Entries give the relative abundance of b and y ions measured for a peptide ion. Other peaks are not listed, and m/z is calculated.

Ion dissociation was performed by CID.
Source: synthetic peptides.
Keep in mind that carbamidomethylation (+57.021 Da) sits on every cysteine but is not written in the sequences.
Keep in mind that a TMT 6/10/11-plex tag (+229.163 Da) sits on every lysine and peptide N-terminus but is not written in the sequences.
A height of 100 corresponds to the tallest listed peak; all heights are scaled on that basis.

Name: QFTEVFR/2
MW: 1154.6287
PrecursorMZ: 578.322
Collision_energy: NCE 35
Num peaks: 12
175.119 16 y1
322.187 6 y2
358.229 29 b1
421.256 69 y3
505.297 16 b2
550.298 23 y4
606.345 12 b3
651.346 14 y5
735.387 100 b4
798.414 41 y6
834.456 72 b5
981.524 37 b6

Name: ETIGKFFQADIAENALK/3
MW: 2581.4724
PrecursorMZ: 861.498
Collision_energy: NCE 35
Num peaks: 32
359.213 3 b1
376.276 11 y1
460.260 2 b2
489.360 9 y2
494.316 4 b5 2+
560.397 8 y3
567.850 5 b6 2+
573.345 2 b3
641.384 5 b7 2+
674.440 10 y4
705.413 18 b8 2+
740.932 8 b9 2+
798.445 100 b10 2+
803.482 11 y5
874.520 12 y6
890.506 11 b12 2+
955.027 20 b13 2+
977.064 3 y13 2+
987.624 16 b5
1005.575 7 y14 2+
1012.049 17 b14 2+
1047.567 23 b15 2+
1062.117 2 y15 2+
1102.631 6 y8
1104.109 9 b16 2+
1112.641 10 y16 2+
1134.692 2 b6
1173.668 5 y9
1281.761 2 b7
1301.726 2 y10
1448.795 2 y11
1595.883 2 b10

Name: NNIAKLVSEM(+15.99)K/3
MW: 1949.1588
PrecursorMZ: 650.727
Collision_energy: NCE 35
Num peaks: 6
500.321 14 b5 2+
556.863 43 b6 2+
606.397 100 b7 2+
690.420 43 y8 2+
714.435 29 b9 2+
739.386 14 y4

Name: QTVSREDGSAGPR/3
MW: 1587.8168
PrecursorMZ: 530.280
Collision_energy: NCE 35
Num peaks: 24
175.119 5 y1
272.172 3 y2
329.193 5 y3
330.159 3 y7 2+
358.229 6 b1
400.230 7 y4
401.243 12 b5 2+
459.276 13 b2
465.764 7 b6 2+
472.731 12 y9 2+
487.262 15 y5
516.247 33 y10 2+
523.277 100 b7 2+
544.284 60 y6
551.788 3 b8 2+
558.345 12 b3
565.781 4 y11 2+
595.304 9 b9 2+
616.305 13 y12 2+
630.823 14 b10 2+
645.377 12 b4
659.311 48 y7
707.860 16 b12 2+
788.353 11 y8

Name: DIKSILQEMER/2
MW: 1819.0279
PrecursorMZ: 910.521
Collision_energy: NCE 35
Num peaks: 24
345.197 4 b1
435.202 4 y3
458.281 1 b2
508.331 1 b5 2+
564.245 3 y4
628.903 5 b7 2+
681.884 3 y9 2+
692.303 2 y5
693.424 10 b8 2+
738.426 100 y10 2+
758.944 7 b9 2+
805.387 6 y6
815.539 7 b3
823.465 12 b10 2+
918.471 2 y7
1005.503 8 y8
1015.655 4 b5
1128.739 5 b6
1256.798 3 b7
1362.761 4 y9
1385.840 7 b8
1475.845 4 y10
1516.881 2 b9
1645.923 9 b10

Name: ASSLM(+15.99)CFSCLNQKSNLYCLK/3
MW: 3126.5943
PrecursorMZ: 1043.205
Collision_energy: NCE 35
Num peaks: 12
376.276 33 y1
649.390 33 y3
812.454 67 y4
863.490 33 y10 2+
925.538 33 y5
1000.047 67 y12 2+
1001.502 67 b13 2+
1117.097 33 y14 2+
1126.613 100 y7
1158.581 33 b16 2+
1197.113 67 y15 2+
1376.670 33 b19 2+

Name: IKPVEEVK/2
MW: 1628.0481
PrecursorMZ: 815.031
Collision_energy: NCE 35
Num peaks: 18
343.254 12 b1
376.276 28 y1
475.344 30 y2
513.342 2 b5 2+
577.863 12 b6 2+
604.387 26 y3
627.397 4 b7 2+
643.908 49 y7 2+
700.512 90 b2
733.429 13 y4
797.565 3 b3
832.498 3 y5
896.633 10 b4
929.551 100 y6
1025.676 25 b5
1154.719 33 b6
1253.787 18 b7
1286.808 23 y7

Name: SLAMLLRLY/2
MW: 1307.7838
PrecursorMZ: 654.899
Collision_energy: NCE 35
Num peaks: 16
295.165 3 y2
317.202 10 b1
430.286 10 b2
451.266 4 y3
496.802 2 y8 2+
501.323 16 b3
507.820 100 b7 2+
564.350 30 y4
632.364 39 b4
677.434 6 y5
745.448 41 b5
808.475 12 y6
858.532 16 b6
879.512 18 y7
992.596 14 y8
1014.633 1 b7

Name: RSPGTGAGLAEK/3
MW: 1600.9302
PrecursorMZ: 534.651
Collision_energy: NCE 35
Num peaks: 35
285.682 4 b3 2+
288.681 4 y3 2+
314.192 2 b4 2+
345.223 2 y4 2+
364.716 6 b5 2+
373.734 1 y5 2+
376.276 31 y1
386.271 5 b1
393.227 5 b6 2+
409.253 1 y6 2+
428.746 13 b7 2+
437.763 3 y7 2+
457.256 26 b8 2+
473.303 7 b2
488.287 11 y8 2+
505.318 53 y2
513.798 100 b9 2+
516.798 67 y9 2+
549.317 21 b10 2+
565.324 8 y10 2+
570.356 5 b3
576.355 38 y3
608.840 4 y11 2+
613.838 26 b11 2+
627.378 1 b4
689.440 5 y4
728.425 5 b5
746.461 9 y5
785.447 5 b6
817.498 2 y6
856.484 2 b7
874.520 2 y7
913.505 6 b8
1026.589 2 b9
1129.641 2 y10

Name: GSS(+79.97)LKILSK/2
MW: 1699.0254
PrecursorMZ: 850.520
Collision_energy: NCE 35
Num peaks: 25
287.192 5 b1
345.242 4 y4 2+
374.224 12 b2
376.276 45 y1
463.308 66 y2
506.286 3 b5 2+
523.871 7 y5 2+
541.222 7 b3
562.828 4 b6 2+
576.392 80 y3
580.413 26 y6 2+
619.370 4 b7 2+
654.306 7 b4
662.886 2 b8 2+
663.912 6 y7 2+
689.476 77 y4
707.428 11 y8 2+
1011.564 43 b5
1046.734 47 y5
1124.648 42 b6
1159.818 100 y6
1237.732 34 b7
1324.764 7 b8
1326.816 4 y7
1413.848 3 y8

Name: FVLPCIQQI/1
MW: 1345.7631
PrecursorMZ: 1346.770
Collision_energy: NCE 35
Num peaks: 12
377.239 3 b1
476.307 35 b2
501.303 1 y4
589.391 100 b3
686.444 2 b4
758.387 68 y6
846.474 29 b5
871.471 25 y7
959.559 58 b6
970.539 4 y8
1087.617 64 b7
1215.676 78 b8

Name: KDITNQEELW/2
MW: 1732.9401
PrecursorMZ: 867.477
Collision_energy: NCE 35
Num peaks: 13
515.818 3 b5 2+
579.848 7 b6 2+
587.428 2 b1
644.369 24 b7 2+
702.455 11 b2
708.890 100 b8 2+
765.432 74 b9 2+
815.539 3 b3
916.587 3 b4
1030.630 3 b5
1158.688 2 b6
1287.731 2 b7
1416.773 3 b8

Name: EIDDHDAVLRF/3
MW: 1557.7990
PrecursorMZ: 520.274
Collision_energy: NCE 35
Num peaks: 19
166.086 2 y1
322.187 5 y2
359.213 4 b1
420.208 28 b5 2+
429.235 46 y7 2+
435.271 20 y3
477.722 98 b6 2+
486.749 73 y8 2+
513.240 19 b7 2+
534.340 24 y4
544.262 1 y9 2+
562.775 8 b8 2+
587.324 100 b3
600.804 2 y10 2+
605.377 60 y5
619.317 6 b9 2+
697.367 4 b10 2+
702.351 77 b4
720.404 62 y6

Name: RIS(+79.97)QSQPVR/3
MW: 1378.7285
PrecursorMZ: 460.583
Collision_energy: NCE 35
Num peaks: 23
175.119 80 y1
186.124 6 y3 2+
193.639 17 b1 2+
250.181 9 b2 2+
274.187 5 y2
293.669 12 y5 2+
333.681 24 b3 2+
357.698 15 y6 2+
371.240 100 y3
386.271 18 b1
397.710 39 b4 2+
441.226 54 b5 2+
497.740 10 y8 2+
499.299 70 y4
505.255 60 b6 2+
553.781 28 b7 2+
586.331 57 y5
603.316 86 b8 2+
666.354 1 b3
714.389 57 y6
794.412 2 b4
881.444 2 b5
994.472 1 y8